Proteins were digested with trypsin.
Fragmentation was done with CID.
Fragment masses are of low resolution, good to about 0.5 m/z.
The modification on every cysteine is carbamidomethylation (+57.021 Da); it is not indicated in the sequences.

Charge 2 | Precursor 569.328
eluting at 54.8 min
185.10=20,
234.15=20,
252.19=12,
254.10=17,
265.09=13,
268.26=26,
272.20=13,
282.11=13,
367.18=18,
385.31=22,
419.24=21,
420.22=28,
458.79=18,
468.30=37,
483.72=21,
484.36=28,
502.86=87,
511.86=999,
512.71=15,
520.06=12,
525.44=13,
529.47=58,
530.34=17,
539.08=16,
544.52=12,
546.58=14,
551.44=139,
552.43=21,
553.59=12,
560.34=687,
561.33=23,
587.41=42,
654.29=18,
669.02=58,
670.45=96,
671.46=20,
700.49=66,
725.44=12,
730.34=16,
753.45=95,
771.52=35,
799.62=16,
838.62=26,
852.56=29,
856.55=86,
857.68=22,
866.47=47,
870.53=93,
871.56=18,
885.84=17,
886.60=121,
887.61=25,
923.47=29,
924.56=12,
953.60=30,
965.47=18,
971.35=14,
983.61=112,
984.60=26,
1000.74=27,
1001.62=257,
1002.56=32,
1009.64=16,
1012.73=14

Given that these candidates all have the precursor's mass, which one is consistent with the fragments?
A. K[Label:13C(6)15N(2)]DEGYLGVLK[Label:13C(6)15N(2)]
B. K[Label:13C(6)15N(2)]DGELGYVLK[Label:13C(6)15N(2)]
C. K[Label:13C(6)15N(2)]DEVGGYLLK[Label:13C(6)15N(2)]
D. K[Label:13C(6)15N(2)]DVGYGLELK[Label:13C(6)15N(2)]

B = K[Label:13C(6)15N(2)]DGELGYVLK[Label:13C(6)15N(2)]. How many b and y ions does each candidate match? 9 for A, 12 for B, 7 for C and 7 for D.

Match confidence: near certain, 99%
Fragment ions: 234.15 [b2-H2O], 268.26 [y2], 420.22 [b4-H2O], 551.44 [b5], 552.43 [b5 isotope], 560.34 [p-H2O++], 587.41 [y5], 700.49 [y6], 753.45 [b7-H2O], 771.52 [b7], 852.56 [b8-H2O], 870.53 [b8], 871.56 [b8 isotope], 886.60 [y8], 887.61 [y8 isotope], 983.61 [b9], 1001.62 [y9], 1002.56 [y9 isotope]